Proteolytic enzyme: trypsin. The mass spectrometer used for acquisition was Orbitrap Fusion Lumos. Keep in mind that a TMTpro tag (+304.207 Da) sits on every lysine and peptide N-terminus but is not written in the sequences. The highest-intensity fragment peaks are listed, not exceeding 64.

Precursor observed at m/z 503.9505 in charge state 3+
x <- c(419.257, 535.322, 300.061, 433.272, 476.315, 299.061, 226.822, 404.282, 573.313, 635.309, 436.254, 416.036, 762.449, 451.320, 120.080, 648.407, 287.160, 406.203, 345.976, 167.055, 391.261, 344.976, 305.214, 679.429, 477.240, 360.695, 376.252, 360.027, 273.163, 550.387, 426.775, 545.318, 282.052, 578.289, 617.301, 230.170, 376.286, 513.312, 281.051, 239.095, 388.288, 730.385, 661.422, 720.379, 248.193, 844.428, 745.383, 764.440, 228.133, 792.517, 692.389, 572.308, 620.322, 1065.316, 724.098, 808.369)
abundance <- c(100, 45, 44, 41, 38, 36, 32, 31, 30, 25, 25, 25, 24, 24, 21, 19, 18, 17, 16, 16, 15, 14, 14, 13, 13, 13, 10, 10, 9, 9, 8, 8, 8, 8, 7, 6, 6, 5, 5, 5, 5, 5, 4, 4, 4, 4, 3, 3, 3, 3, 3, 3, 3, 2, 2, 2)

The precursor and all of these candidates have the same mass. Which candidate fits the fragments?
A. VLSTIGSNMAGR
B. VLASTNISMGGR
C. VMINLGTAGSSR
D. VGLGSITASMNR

Choice C (VMINLGTAGSSR). Ion types: b and y; matched: 1 for A, 2 for B, 8 for C and 1 for D.

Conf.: confident, 99%
Labelled peaks:
305.21 → cleaved tag
376.29 → a1
404.28 → b1
406.20 → y4
477.24 → y5
535.32 → b2
578.29 → y6
617.30 → y7-H2O
635.31 → y7
648.41 → b3
730.39 → y8-H2O
762.45 → b4
844.43 → y9-H2O